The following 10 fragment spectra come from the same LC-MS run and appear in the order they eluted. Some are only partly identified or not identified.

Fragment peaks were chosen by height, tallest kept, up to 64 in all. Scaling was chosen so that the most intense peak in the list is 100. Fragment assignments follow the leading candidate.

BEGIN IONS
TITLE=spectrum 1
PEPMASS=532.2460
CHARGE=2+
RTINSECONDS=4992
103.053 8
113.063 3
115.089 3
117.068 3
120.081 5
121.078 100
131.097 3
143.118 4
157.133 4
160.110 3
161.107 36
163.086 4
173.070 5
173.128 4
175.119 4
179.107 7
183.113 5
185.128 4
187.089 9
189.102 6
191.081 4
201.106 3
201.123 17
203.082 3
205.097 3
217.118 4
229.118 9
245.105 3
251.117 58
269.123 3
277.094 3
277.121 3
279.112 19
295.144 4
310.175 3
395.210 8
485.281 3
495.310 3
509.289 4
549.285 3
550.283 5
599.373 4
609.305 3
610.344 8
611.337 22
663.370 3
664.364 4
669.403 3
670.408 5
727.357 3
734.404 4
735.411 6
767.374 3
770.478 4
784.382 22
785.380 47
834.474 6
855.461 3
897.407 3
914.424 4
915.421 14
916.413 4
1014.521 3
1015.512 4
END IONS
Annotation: no ion series assigned
Likeliest peptide: not identified
Observed mass: 1062.477 Da

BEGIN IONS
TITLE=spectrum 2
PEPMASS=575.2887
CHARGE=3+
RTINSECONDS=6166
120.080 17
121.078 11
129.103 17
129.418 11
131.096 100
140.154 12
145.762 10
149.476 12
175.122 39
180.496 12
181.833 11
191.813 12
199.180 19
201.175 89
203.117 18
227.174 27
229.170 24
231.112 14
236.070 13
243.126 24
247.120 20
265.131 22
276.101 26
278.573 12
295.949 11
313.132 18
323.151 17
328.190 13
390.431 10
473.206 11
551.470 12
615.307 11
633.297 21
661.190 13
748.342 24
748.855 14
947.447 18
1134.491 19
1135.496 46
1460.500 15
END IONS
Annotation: no ion series assigned
Likeliest peptide: none found
Observed mass: 1722.844 Da

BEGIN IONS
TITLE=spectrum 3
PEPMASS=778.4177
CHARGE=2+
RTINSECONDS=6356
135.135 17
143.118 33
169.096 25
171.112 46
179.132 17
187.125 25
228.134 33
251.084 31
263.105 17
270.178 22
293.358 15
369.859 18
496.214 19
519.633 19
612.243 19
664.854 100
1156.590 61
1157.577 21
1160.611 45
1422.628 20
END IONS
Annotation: no ion series assigned
Likeliest peptide: unassigned
Observed mass: 1554.821 Da

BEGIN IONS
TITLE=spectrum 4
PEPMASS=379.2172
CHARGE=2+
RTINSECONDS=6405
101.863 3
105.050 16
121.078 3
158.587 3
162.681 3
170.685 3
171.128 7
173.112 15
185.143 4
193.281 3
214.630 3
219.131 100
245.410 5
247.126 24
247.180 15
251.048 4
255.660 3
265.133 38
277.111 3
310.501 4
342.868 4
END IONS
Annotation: no ion series assigned
Likeliest peptide: unknown
Observed mass: 756.420 Da

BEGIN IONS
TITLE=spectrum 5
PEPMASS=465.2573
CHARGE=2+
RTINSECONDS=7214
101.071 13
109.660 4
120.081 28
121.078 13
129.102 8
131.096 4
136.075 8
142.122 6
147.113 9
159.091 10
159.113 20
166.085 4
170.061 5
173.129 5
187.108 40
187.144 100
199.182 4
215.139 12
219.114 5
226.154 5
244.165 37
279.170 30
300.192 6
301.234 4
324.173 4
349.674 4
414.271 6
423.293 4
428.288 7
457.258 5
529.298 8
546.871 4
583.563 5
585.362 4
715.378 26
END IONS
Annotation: no ion series assigned
Likeliest peptide: unassigned
Observed mass: 928.500 Da

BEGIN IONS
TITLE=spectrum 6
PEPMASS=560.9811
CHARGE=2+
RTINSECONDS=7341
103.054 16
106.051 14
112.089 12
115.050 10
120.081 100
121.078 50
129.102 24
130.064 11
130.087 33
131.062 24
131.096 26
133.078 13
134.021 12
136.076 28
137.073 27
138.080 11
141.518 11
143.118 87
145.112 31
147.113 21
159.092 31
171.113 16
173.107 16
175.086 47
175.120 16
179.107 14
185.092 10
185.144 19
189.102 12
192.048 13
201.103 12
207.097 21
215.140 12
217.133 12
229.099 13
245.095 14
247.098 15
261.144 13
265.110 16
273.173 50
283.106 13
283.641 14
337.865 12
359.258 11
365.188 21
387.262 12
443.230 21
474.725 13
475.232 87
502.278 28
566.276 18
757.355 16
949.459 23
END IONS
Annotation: no ion series assigned
Likeliest peptide: no confident match
Observed mass: 1119.948 Da

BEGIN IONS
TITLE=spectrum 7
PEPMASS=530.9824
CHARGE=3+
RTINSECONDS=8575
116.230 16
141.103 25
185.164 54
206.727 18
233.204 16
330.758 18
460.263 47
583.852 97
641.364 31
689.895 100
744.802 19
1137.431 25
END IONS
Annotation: 185.16 a2, 460.26 y12³⁺, 583.85 y10²⁺, 641.36 y11²⁺, 689.90 y12²⁺
Likeliest peptide: VIPDIRPGDVIQLR
Match confidence: toss-up, 60%
Other candidates: none
Observed mass: 1589.925 Da

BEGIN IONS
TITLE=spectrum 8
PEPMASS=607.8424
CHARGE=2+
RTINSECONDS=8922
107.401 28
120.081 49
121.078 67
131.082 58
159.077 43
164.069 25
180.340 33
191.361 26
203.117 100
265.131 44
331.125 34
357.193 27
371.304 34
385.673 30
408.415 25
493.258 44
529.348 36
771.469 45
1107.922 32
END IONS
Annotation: 131.08 a2, 159.08 b2, 331.13 b4, 529.35 y5, 771.47 y7
Likeliest peptide: SAGDILEAGLLR
Match confidence: very likely, 85%
Other candidates: none
Mods: none; Calculated mass: 1213.6667 Da; From protein: PA domain-containing protein (LOC112292684, A0A2K1JBM2); Protein positions: 166-177; Observed mass: 1213.670 Da

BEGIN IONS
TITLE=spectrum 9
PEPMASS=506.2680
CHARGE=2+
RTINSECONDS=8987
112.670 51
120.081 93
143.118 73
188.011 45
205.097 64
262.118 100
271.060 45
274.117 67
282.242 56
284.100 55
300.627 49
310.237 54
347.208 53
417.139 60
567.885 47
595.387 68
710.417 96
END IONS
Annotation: 274.12 a2, 284.10 b2-H2O, 417.14 b3, 595.39 y5, 710.42 y6
Likeliest peptide: DWDLLPPR
Match confidence: toss-up, 45%
Other candidates: none
Observed mass: 1010.521 Da

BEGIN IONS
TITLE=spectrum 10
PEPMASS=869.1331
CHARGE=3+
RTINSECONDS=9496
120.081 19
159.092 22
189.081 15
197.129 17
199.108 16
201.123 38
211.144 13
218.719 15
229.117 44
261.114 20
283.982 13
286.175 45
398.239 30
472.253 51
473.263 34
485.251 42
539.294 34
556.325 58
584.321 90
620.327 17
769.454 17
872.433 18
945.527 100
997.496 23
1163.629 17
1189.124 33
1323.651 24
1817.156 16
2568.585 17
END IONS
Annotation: 120.08 Imm-F, 201.12 a2, 229.12 b2, 473.26 y9²⁺, 769.45 b7, 945.53 y9, 1163.63 y11, 1189.12 y22²⁺, 1323.65 y12
Likeliest peptide: VETGIIRPGM[+15.9949]LVC[+57.0215]FAPTGLTTEVK
Match confidence: toss-up, 60%
Other candidates: none
Observed mass: 2604.377 Da

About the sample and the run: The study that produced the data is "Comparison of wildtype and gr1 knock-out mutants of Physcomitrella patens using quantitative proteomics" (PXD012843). The biological source of the sample is Physcomitrium patens. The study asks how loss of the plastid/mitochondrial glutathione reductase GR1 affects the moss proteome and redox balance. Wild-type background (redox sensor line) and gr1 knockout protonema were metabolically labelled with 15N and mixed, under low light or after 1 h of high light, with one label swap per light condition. The sample: material: protonema; treatment: high light; time: 1 h; mixed genotypes: wild type background (plastid roGFP2 sensor line) and gr1 knockout. Protein digestion was performed with trypsin. Fragmentation was carried out by HCD, with Q Exactive as the instrument.